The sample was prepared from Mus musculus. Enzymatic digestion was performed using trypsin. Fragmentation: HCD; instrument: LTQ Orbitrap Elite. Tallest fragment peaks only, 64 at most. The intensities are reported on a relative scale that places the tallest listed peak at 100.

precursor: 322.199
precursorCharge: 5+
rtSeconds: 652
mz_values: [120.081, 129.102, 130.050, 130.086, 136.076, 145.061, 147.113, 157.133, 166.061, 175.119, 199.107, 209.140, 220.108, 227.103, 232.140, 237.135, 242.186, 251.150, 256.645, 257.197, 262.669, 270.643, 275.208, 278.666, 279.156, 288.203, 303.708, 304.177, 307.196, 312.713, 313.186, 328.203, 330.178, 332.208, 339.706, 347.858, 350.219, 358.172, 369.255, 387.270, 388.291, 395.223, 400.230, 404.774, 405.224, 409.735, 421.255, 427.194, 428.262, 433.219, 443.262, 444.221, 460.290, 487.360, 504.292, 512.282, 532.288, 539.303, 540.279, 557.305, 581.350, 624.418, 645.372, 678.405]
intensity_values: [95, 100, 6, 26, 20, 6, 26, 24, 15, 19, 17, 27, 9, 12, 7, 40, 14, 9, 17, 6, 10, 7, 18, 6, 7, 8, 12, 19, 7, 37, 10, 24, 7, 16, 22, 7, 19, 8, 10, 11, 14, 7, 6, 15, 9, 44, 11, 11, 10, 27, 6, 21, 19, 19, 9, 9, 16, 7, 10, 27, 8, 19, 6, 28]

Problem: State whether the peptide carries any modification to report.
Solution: Nope.

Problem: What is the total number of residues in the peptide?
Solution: The peptide has 15 residues.

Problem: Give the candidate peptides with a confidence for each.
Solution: {"LKGSGNLEAIHVIKK": 0.99}

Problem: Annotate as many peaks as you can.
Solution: 129.102 (y1-H2O), 130.086 (y1-NH3), 147.113 (y1), 242.186 (b2), 257.197 (y2-H2O), 270.643 (b6-NH3^2), 275.208 (y2), 279.156 (b6^2), 312.713 (y5^2), 330.178 (int. KGSG), 350.219 (int. IHV), 369.255 (y6^2), 388.291 (y3), 404.774 (y7^2), 421.255 (int. AIHV), 443.262 (b5), 460.290 (y8-H2O^2), 487.360 (y4), 540.279 (b6-NH3), 557.305 (b6), 624.418 (y5)